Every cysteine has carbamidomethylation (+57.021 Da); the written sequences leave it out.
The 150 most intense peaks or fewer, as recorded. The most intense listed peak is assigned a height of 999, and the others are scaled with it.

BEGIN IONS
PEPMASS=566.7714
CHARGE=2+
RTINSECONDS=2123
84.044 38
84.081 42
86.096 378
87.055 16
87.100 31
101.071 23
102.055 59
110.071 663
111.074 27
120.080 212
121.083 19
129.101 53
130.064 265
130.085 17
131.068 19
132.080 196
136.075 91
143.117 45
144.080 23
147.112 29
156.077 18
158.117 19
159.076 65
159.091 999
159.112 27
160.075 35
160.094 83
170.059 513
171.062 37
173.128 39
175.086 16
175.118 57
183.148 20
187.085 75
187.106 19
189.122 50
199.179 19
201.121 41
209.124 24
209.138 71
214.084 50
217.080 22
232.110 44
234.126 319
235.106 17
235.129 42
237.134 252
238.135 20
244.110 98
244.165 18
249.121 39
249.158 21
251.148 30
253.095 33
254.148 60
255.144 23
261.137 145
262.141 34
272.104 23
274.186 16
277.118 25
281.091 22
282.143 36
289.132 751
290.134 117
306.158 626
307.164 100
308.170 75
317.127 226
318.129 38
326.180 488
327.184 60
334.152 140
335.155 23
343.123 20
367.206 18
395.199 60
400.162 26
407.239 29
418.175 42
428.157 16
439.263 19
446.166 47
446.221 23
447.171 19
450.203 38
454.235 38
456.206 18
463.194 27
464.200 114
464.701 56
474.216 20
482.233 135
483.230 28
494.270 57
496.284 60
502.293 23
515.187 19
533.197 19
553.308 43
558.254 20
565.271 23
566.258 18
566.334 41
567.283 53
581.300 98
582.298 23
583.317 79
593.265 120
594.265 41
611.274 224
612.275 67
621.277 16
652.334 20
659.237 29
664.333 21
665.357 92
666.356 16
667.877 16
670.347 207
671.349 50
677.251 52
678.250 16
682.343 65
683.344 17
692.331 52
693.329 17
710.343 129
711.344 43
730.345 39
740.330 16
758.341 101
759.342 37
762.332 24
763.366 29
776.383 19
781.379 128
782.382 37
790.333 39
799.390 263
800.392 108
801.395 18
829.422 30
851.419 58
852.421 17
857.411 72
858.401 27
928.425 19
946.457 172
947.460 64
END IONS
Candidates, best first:
  WFESSGIHVA (prob. 0.99)
PTMs: none
Calculated mass: 1131.5349 Da
Matched intensity: 47%
Species: Homo sapiens
Neutral mass: 1131.528 Da
Stretches of unproven order: V9-A10
Peak annotations: 84.04 is imm(E-H2O), 86.10 is imm(L/I), 87.10 is imm(L/I) isotope, 102.06 is imm(E), 110.07 is imm(H), 111.07 is imm(H) isotope, 120.08 is imm(F), 121.08 is imm(F) isotope, 159.09 is imm(W), 160.09 is imm(W) isotope, 189.12 is y2, 209.14 is internal HV-CO, 217.08 is internal ES, 237.13 is internal HV, 238.14 is internal HV isotope, 249.12 is internal FE-CO, 251.15 is internal IH, 277.12 is internal FE, 306.16 is a2, 307.16 is a2 isotope, 308.17 is y3-H2O, 326.18 is y3, 327.18 is y3 isotope, 334.15 is b2, 335.16 is b2 isotope, 395.20 is internal SGIH, 407.24 is internal GIHV, 439.26 is y4, 463.19 is b3, 496.28 is y5, 558.25 is p-NH3++, 583.32 is y6, 652.33 is y7-H2O, 670.35 is y7, 671.35 is y7 isotope, 781.38 is y8-H2O, 782.38 is y8-H2O isotope, 799.39 is y8, 800.39 is y8 isotope, 801.40 is y8 2nd isotope, 946.46 is y9, 947.46 is y9 isotope

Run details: The analysed material came from Homo sapiens. Conditions of this sample: strain: HepG2; material: cell lysate; genotype: stable expression of FLAG-tagged CAD; treatment: pull-down with bait FLAG-CAD; extract: anti-FLAG M2 affinity purification, on-bead tryptic digest. The proteins had been digested by trypsin. Mass spectrometer: Q Exactive. Fragmentation method: HCD.